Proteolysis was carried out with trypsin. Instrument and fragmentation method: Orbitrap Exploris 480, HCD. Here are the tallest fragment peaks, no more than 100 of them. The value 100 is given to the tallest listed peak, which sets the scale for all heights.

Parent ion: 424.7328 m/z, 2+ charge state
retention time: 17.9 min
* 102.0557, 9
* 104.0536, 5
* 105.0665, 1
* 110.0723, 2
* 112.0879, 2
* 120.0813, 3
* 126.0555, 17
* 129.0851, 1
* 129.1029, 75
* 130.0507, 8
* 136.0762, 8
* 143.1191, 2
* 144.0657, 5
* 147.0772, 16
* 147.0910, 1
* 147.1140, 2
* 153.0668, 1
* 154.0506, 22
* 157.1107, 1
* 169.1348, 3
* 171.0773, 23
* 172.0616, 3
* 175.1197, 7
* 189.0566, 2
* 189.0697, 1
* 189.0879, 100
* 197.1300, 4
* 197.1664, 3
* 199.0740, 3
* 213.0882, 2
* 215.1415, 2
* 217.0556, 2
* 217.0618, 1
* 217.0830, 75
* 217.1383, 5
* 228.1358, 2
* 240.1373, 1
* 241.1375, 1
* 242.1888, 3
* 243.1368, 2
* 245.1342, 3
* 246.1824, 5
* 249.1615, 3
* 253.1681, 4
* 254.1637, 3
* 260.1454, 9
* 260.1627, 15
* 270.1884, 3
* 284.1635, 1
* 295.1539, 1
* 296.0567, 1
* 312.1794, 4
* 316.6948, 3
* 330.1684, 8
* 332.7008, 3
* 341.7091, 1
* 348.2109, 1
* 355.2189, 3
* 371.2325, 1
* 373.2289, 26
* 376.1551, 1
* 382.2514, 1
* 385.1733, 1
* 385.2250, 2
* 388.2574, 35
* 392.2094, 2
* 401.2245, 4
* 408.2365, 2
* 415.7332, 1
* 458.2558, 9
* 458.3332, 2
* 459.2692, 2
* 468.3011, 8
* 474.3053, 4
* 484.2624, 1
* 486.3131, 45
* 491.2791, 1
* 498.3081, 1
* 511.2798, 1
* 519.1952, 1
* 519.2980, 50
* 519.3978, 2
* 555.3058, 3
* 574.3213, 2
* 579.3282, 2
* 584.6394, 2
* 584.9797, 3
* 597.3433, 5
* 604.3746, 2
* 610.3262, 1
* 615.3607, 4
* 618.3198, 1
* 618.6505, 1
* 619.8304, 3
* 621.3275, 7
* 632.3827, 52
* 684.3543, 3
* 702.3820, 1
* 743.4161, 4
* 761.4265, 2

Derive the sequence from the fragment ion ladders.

For precursor m/z 424.7328 and charge 2+: neutral mass 847.451 Da.

y series, read from the C-terminus, beginning at water plus a proton (19.018):
y1 147.0772: +128.0594 = Q
y2 260.1627: +113.0855 = L/I
y3 388.2574: +128.0947 = K
y4 519.2980: +131.0406 = M
y5 632.3827: +113.0847 = L/I
y6 761.4265: +129.0438 = E
Subtracting the last y ion from MH+: 87.03 = S

b series (read from the N-terminus; start 1.007, a proton):
b2 217.0830: +216.0757 = a gap that could be C + L/I, or D + T, or E + S
b3 330.1684: +113.0854 = L/I
b(n) 702.3820: +372.2136 = an unread stretch
From: last b ion; to: whole peptide (MH+ - H2O); difference: 128.07 = Q

The peptide assignment is SELMKIQ, for which the calculated mass is 847.447 Da. Telling L from I takes more than these masses.

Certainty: 99%
What each peak is: 189.0879 = a2 | 217.0830 = b2 | 632.3827 = y5 | 519.2980 = y4 | 486.3131 = int. LMKI | 388.2574 = y3 | 373.2289 = int. LMK | 147.0772 = y1 | 260.1627 = y2 | 102.0557 = imm E | 260.1454 = int. MK | 330.1684 = b3 | 130.0507 = y1-NH3 | 104.0536 = imm M | 217.1383 = int. LM-CO | 615.3607 = y5-NH3 | 743.4161 = y6-H2O | 245.1342 = int. LM | 242.1888 = int. KI | 316.6948 = y5²⁺ | 199.0740 = b2-H2O | 761.4265 = y6 | 243.1368 = y2-NH3 | 702.3820 = b6 | 371.2325 = y3-NH3 | 295.1539 = b5²⁺